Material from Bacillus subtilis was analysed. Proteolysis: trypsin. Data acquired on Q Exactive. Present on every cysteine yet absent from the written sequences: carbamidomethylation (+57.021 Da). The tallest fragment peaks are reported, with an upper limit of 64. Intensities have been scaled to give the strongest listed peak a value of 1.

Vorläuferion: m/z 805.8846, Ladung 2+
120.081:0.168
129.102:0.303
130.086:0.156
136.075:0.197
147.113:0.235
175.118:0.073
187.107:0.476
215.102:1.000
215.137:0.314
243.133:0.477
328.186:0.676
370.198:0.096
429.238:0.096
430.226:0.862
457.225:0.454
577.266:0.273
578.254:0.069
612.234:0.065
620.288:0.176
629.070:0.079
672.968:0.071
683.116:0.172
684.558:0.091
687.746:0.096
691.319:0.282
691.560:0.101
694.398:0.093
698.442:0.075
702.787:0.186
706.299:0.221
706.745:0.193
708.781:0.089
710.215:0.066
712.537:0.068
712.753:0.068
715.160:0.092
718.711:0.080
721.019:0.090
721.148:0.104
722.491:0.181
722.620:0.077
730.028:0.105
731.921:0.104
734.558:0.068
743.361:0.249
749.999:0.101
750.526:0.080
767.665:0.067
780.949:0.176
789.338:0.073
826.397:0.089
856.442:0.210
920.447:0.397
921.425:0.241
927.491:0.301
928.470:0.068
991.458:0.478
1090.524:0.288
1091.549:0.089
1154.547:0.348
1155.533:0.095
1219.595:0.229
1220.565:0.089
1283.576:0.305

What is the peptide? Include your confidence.
DVIEYALTEM[Oxidation]PAN[Deamidated]K
Certainty: 95%
Other possibilities: n/a

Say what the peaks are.
ion	m/z
b2	215.102
y4	430.226
b3	328.186
y9	991.458
internal IE	243.133
a2	187.107
b4	457.225
y8	920.447
y10	1154.547
internal LT	215.137
y11	1283.576
y1-H2O	129.102
b6	691.319
y5	577.266
y1	147.113
y6	706.299
y8-CH4SO	856.442
imm. Y	136.075
b5	620.288
y1-NH3	130.086
y7-H2O	789.338